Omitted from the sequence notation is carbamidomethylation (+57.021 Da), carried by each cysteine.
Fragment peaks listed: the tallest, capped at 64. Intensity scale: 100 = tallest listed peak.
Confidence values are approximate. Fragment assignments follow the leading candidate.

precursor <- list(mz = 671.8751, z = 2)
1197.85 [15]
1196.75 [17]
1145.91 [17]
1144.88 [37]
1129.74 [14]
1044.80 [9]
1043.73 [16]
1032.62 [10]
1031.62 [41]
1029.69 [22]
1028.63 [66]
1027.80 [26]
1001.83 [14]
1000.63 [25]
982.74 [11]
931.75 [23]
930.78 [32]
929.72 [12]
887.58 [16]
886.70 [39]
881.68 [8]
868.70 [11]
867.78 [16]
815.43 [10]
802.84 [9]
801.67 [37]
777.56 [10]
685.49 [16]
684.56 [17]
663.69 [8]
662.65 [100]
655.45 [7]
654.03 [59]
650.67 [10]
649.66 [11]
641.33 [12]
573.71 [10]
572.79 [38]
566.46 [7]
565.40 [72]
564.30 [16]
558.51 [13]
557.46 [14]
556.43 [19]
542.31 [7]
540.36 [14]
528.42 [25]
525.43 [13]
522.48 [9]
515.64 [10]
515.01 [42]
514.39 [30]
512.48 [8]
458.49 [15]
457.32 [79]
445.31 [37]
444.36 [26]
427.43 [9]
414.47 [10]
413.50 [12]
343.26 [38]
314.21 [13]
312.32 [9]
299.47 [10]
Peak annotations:
- 312.32: b3
- 343.26: y3
- 413.50: b4
- 457.32: y4
- 458.49: y4 isotope
- 514.39: a5
- 528.42: y5
- 542.31: b5
- 572.79: y10++
- 641.33: y6
- 662.65: prec-H2O++
- 684.56: b6-H2O
- 801.67: y7
- 802.84: y7 isotope
- 815.43: b7
- 886.70: b8
- 887.58: b8 isotope
- 930.78: y8
- 931.75: y8 isotope
- 982.74: b9-H2O
- 1000.63: b9
- 1001.83: b9 isotope
- 1031.62: y9
- 1032.62: y9 isotope
- 1144.88: y10
- 1145.91: y10 isotope
- 1196.75: b11
- 1197.85: b11 isotope
Candidate peptides:
1. VVLTECIANPVK (0.99)
Modifications: only the fixed ones; Chemical formula: C59H103N15O18S; Mass error: +2.3 ppm; Bonds covered: 9 of 11; Protein: Protein translocase subunit SecD (secD, Q1D3B6); Protein positions: 278-289; Order not shown by the fragments: P10-V11

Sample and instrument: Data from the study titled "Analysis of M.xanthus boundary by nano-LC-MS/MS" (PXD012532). Taxonomy: Myxococcus xanthus DK 1622. Sample conditions: strain: DK1622; material: colony cells from interaction zone; medium: CTT agar (1.5%); pairing: wild type with wild type (non-boundary); genotype: wild type. Enzyme used for proteolysis: trypsin. MS2 spectra: CID, acquired on LTQ Orbitrap Velos. Low-resolution MS/MS; allow 0.5 m/z on fragment masses.